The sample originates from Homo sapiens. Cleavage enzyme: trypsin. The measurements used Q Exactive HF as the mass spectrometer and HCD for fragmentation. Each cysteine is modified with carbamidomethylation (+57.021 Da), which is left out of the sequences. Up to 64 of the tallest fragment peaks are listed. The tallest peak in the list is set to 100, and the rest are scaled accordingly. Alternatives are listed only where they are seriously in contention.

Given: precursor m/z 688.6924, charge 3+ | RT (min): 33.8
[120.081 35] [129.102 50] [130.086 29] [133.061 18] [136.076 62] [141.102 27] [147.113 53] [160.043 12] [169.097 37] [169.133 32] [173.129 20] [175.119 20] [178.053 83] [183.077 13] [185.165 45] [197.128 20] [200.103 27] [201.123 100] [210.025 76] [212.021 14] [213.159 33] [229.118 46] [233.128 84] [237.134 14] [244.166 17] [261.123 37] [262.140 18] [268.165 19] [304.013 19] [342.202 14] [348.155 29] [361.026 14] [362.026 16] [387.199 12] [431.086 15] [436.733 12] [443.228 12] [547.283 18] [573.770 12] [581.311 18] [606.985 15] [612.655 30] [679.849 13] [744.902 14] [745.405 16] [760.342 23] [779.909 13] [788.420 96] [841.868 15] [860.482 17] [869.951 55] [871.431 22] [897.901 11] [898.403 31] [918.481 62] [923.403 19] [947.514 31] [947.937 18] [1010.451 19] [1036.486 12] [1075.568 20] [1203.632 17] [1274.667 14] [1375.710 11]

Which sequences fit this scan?
#1 VEPYSLTAQQSSLIREDK: 0.99

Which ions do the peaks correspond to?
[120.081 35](none) [129.102 50](y1-H2O) [130.086 29](y1-NH3) [133.061 18](none) [136.076 62](Y immonium) [141.102 27](none) [147.113 53](y1) [160.043 12](none) [169.097 37](none) [169.133 32](none) [173.129 20](none) [175.119 20](none) [178.053 83](none) [183.077 13](none) [185.165 45](none) [197.128 20](none) [200.103 27](none) [201.123 100](a2) [210.025 76](none) [212.021 14](none) [213.159 33](none) [229.118 46](b2) [233.128 84](none) [237.134 14](none) [244.166 17](none) [261.123 37](none) [262.140 18](y2) [268.165 19](none) [304.013 19](none) [342.202 14](none) [348.155 29](internal PYS) [361.026 14](none) [362.026 16](none) [387.199 12](none) [431.086 15](none) [436.733 12](none) [443.228 12](none) [547.283 18](y4) [573.770 12](none) [581.311 18](none) [606.985 15](none) [612.655 30](y16+++) [679.849 13](y12-NH3++) [744.902 14](y13++) [745.405 16](y13++ isotope) [760.342 23](none) [779.909 13](y14-NH3++) [788.420 96](y14++) [841.868 15](none) [860.482 17](y7) [869.951 55](y15++) [871.431 22](none) [897.901 11](none) [898.403 31](none) [918.481 62](y16++) [923.403 19](none) [947.514 31](y8) [947.937 18](none) [1010.451 19](none) [1036.486 12](none) [1075.568 20](y9) [1203.632 17](y10) [1274.667 14](y11) [1375.710 11](y12)